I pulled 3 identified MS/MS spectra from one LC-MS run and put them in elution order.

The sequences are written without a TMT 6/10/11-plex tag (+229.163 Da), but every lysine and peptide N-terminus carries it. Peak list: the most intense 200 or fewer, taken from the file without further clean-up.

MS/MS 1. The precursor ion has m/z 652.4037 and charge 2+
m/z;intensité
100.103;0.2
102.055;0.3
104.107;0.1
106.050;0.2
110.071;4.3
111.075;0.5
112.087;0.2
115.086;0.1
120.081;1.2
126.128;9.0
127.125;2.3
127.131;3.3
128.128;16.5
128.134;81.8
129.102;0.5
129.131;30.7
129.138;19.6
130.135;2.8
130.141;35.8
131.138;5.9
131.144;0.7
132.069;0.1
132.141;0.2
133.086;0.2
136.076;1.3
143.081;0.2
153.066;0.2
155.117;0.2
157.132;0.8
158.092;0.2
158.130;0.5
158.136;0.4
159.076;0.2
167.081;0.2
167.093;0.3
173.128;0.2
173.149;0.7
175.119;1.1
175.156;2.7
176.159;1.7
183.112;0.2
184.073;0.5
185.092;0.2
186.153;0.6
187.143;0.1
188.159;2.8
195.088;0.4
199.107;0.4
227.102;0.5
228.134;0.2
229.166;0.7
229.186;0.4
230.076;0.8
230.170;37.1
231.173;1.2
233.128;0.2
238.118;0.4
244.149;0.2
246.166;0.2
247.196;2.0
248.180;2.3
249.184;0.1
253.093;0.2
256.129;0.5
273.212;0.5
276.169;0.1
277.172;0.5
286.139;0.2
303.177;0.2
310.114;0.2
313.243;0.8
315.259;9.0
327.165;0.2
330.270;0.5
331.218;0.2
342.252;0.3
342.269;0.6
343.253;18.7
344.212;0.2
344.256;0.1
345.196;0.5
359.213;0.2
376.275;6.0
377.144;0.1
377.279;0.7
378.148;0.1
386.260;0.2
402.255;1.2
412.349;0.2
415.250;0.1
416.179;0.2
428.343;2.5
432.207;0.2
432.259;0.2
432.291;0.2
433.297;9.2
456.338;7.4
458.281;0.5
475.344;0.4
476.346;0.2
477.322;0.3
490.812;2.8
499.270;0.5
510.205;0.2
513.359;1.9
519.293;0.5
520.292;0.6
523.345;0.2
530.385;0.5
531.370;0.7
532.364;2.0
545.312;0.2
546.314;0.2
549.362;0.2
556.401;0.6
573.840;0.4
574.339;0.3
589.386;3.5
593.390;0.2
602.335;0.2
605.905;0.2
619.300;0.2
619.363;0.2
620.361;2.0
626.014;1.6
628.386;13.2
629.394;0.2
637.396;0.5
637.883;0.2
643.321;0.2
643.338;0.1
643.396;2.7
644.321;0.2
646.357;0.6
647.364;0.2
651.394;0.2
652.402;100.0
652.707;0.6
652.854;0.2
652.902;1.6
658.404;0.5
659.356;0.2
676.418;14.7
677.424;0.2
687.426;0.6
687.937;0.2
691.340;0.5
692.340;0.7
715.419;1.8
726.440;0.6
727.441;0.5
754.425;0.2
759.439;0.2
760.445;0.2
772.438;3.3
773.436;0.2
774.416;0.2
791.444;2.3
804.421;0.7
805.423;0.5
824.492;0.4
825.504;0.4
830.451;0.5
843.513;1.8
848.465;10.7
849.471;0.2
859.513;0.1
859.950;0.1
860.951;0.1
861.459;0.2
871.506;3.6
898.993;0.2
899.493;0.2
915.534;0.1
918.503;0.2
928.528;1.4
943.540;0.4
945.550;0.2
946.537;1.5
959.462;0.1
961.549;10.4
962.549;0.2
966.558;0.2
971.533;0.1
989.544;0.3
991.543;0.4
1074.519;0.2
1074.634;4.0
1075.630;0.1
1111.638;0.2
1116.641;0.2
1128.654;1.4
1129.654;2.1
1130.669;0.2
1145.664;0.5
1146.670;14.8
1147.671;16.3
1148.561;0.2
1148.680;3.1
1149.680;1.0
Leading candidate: LIGDSGVGK (confidence 90%)
Calculated mass: 1302.7913 Da
Precursor neutral mass: 1302.793 Da
Residues whose order the peaks leave open: none
Fragment ions:
y1: 376.275
y2: 433.297
y3: 532.364
y4: 589.386
y5: 676.418
y6: 791.444
y7: 848.465
y8: 961.549
b1: 343.253
b2: 456.338
b3: 513.359
b4: 628.386
b5: 715.419
b6: 772.438
b7: 871.506
b8: 928.528
y5-H2O: 658.404
y6-NH3: 774.416
y7-H2O: 830.451
y8-H2O: 943.540
b6-H2O: 754.425
a1: 315.259
a2: 428.343
a5: 687.426
a7: 843.513
precursor-H2O++: 643.396
precursor++: 652.402
internal IGD: 286.139
whole tag: 230.170
reporter ion: 126.128
reporter ion: 127.125
reporter ion: 127.131
reporter ion: 128.128
reporter ion: 128.134
reporter ion: 129.131
reporter ion: 129.138
reporter ion: 130.135
reporter ion: 130.141
reporter ion: 131.138
reporter ion: 131.144
reporter ion isotope: 132.141
whole tag isotope: 231.173
b1 isotope: 344.256
y1 isotope: 377.279
b4 isotope: 629.394
precursor++ isotope: 652.902
y5 isotope: 677.424
b6 isotope: 773.436
y7 isotope: 849.471
y8 isotope: 962.549

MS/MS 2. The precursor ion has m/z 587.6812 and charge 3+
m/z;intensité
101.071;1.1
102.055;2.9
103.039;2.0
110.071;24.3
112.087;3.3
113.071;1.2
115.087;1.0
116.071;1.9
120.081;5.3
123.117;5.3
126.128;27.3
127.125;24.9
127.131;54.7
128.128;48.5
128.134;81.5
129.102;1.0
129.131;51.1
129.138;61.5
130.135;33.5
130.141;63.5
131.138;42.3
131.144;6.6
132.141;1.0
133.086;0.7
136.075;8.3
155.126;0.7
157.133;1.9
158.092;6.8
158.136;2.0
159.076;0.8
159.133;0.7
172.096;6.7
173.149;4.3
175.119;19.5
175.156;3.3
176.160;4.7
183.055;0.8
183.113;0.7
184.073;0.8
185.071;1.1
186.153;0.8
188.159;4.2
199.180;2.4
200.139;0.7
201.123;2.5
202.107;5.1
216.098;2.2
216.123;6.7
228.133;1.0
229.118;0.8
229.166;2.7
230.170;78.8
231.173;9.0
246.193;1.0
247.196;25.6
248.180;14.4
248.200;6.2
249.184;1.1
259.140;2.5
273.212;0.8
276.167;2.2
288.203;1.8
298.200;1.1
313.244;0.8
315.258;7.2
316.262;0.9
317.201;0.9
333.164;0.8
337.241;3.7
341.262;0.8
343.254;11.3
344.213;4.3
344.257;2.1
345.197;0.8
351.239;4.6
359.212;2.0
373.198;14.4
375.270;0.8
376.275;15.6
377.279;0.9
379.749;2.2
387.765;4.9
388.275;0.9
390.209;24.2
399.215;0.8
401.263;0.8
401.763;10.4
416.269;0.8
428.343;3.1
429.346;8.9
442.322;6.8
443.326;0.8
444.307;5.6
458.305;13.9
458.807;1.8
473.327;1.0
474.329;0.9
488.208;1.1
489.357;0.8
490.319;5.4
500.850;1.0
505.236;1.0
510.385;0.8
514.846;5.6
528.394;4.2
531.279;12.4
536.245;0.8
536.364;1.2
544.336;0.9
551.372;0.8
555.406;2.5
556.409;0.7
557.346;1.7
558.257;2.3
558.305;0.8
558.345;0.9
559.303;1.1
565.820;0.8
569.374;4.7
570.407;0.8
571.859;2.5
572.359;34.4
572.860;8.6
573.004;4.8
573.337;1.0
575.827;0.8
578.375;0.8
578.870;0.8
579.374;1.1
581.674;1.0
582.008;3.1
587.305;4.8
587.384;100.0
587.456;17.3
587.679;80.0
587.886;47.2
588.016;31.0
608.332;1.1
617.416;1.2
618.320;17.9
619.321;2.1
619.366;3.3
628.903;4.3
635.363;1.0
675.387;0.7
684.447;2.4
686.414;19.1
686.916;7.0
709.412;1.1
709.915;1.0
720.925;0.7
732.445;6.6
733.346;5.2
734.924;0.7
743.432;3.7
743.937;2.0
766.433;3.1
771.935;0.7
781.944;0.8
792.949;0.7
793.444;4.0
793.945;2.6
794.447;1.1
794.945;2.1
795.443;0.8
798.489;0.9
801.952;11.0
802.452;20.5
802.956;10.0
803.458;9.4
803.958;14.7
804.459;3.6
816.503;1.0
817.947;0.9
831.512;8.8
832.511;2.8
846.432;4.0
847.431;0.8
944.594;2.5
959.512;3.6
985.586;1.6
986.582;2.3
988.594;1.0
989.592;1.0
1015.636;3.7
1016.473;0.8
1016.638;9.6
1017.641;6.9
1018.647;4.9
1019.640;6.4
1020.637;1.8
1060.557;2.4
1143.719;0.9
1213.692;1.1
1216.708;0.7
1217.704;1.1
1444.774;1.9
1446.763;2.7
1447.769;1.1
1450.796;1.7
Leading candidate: NKTLLDIDNTR (confidence 99%)
Calculated mass: 1760.0198 Da
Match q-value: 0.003
From protein: Keratin, type I cytoskeletal 9 (KRT9, P35527)
Protein positions: 223-233
Precursor neutral mass: 1760.022 Da
Residues whose order the peaks leave open: none
Fragment ions:
y1: 175.119
y2: 276.167
y3: 390.209
y4: 505.236
y5: 618.320
y6: 733.346
y7: 846.432
y8: 959.512
y9: 1060.557
y10++: 709.412
b1: 344.213
b2++: 351.239
b3++: 401.763
b4++: 458.305
b5++: 514.846
b6: 1143.719
b6++: 572.359
b7++: 628.903
b8++: 686.414
b9++: 743.432
y1-NH3: 158.092
y2-NH3: 259.140
y4-NH3: 488.208
b2-NH3: 684.447
b9-NH3++: 734.924
precursor-H2O+++: 581.674
precursor-NH3+++: 582.008
precursor+++: 587.679
imm. R-NH3: 112.087
whole tag: 230.170
reporter ion: 126.128
reporter ion: 127.125
reporter ion: 127.131
reporter ion: 128.128
reporter ion: 128.134
reporter ion: 129.131
reporter ion: 129.138
reporter ion: 130.135
reporter ion: 130.141
reporter ion: 131.138
reporter ion: 131.144
reporter ion isotope: 132.141
whole tag isotope: 231.173
b4++ isotope: 458.807
b6++ isotope: 572.860
precursor+++ isotope: 588.016
y5 isotope: 619.321
b8++ isotope: 686.916
y10++ isotope: 709.915
b9++ isotope: 743.937
y7 isotope: 847.431

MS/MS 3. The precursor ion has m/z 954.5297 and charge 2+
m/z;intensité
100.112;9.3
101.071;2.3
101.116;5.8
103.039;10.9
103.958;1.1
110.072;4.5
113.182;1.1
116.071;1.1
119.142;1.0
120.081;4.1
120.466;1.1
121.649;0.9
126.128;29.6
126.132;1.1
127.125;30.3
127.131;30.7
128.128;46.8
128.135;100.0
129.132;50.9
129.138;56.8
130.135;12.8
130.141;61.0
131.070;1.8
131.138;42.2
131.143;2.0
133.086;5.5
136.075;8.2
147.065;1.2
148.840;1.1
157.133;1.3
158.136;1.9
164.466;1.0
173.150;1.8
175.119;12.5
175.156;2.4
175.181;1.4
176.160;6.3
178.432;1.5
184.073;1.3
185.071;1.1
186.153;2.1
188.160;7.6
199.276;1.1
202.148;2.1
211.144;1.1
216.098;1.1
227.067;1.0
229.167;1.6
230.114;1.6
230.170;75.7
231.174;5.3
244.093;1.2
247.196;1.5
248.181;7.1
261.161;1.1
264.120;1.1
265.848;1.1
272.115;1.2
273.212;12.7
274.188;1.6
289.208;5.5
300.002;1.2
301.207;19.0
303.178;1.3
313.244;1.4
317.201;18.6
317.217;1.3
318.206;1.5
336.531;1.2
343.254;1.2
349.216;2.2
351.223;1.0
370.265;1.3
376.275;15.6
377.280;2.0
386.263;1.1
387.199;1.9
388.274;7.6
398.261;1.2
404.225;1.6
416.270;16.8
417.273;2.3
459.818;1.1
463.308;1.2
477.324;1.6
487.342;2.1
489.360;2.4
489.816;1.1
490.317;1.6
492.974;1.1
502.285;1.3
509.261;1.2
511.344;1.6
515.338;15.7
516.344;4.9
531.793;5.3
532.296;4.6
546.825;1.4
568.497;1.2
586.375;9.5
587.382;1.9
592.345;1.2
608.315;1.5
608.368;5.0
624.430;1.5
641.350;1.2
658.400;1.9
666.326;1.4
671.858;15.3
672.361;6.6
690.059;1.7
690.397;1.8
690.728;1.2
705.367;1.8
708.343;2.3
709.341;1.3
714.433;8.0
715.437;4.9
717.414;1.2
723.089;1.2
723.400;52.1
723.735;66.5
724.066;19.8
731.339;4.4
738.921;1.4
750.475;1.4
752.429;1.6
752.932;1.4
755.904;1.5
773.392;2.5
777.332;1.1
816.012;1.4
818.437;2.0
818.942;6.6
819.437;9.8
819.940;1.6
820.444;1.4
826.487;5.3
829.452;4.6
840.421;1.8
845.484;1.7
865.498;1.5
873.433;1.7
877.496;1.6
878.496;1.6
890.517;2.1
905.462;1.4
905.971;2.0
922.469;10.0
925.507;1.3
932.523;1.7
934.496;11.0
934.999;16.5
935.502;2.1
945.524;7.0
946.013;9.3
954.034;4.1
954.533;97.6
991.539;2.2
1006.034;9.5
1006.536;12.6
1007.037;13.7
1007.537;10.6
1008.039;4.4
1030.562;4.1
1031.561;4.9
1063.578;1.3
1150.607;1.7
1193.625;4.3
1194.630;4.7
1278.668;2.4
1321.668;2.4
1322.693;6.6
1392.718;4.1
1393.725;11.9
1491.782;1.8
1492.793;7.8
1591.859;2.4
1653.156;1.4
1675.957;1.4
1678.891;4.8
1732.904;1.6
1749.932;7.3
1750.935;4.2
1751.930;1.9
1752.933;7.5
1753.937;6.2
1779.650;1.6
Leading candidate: SVVAQYNASQLITQR at M+1 (confidence 90%)
Calculated mass: 1906.0475 Da
Precursor neutral mass: 1907.045 Da (M+1 peak)
Residues whose order the peaks leave open: S9-I12
Fragment ions:
y1: 175.119
y2: 303.178
y3: 404.225
y7: 845.484
y9: 1030.562
y10: 1193.625
y12: 1392.718
y13: 1491.782
b1: 317.201
b2: 416.270
b3: 515.338
b4: 586.375
b5: 714.433
b6: 877.496
b7: 991.539
y3-NH3: 387.199
b2-H2O: 398.261
a1: 289.208
a2: 388.274
a3: 487.342
precursor-NH3++: 945.524
precursor++: 954.034
imm. Q: 101.071
imm. Y: 136.075
whole tag: 230.170
reporter ion: 126.128
reporter ion: 126.132
reporter ion: 127.125
reporter ion: 127.131
reporter ion: 128.128
reporter ion: 128.135
reporter ion: 129.132
reporter ion: 129.138
reporter ion: 130.135
reporter ion: 130.141
reporter ion: 131.138
reporter ion: 131.143
whole tag isotope: 231.174
b1 isotope: 318.206
b2 isotope: 417.273
b3 isotope: 516.344
b4 isotope: 587.382
b5 isotope: 715.437
b6 isotope: 878.496
precursor++ isotope: 954.533
y9 isotope: 1031.561
y10 isotope: 1194.630
y12 isotope: 1393.725
y13 isotope: 1492.793

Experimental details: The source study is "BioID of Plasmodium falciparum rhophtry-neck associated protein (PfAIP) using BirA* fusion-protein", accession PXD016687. Species: Plasmodium falciparum. The study characterises the rhoptry protein ARO and its interacting protein AIP in Plasmodium falciparum and their role in red blood cell invasion. Proximity biotinylation (DiQ-BioID) was used: parasites expressing PfAIP-2xFKBP-GFP and a mCherry-FRB-BirA* ligase were split into rapalog-treated and untreated cultures, biotinylated proteins were enriched and compared by TMT labelling. Schizont-stage infected erythrocytes purified, lysed; streptavidin pull-down of biotinylated proteins, on-bead trypsin digestion, TMT6plex labelling and pooling; nanoLC C18 (HSS T3), Q Exactive Plus, positive DDA. Experimental condition: material: schizont-infected erythrocytes; genotype: PfAIP-2xFKBP-GFP with mCherry-FRB-BirA* ligase; extract: streptavidin enrichment of biotinylated proteins; method: TMT labelling, nanoLC-MS/MS Q Exactive Plus, positive DDA; mixed samples: rapalog-treated and untreated. Digestion protease: trypsin.